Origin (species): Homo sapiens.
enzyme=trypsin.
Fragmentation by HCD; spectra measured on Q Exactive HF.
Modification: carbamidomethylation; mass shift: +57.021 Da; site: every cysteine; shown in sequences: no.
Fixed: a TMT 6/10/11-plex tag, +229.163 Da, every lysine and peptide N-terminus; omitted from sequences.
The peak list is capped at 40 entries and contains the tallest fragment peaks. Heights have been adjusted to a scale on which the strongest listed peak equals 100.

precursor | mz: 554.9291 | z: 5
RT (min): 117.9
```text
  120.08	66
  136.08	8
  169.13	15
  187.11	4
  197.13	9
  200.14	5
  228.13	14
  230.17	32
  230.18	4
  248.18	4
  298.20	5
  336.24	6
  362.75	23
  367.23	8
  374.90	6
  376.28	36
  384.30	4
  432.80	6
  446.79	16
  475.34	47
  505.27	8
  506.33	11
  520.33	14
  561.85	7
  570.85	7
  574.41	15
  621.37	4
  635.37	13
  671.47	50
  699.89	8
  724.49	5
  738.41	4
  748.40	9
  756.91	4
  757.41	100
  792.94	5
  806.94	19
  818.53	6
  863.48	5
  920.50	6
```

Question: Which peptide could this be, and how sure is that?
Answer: HKPAFTEEDVLNIFPVVK (very strong)

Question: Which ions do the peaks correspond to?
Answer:
376.28  y1
475.34  y2
574.41  y3
671.47  y4
336.24  y4++
818.53  y5
367.23  b1
724.49  b2
362.75  b2++
446.79  b4++
298.20  b4+++
520.33  b5++
570.85  b6++
635.37  b7++
699.89  b8++
757.41  b9++
505.27  b9+++
806.94  b10++
863.48  b11++
920.50  b12++
561.85  b6-H2O++
748.40  b9-H2O++
169.13  int PV-CO
197.13  int PV
200.14  int LN-CO
228.13  int LN
120.08  imm. F
230.17  intact tag

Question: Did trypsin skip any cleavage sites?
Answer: None.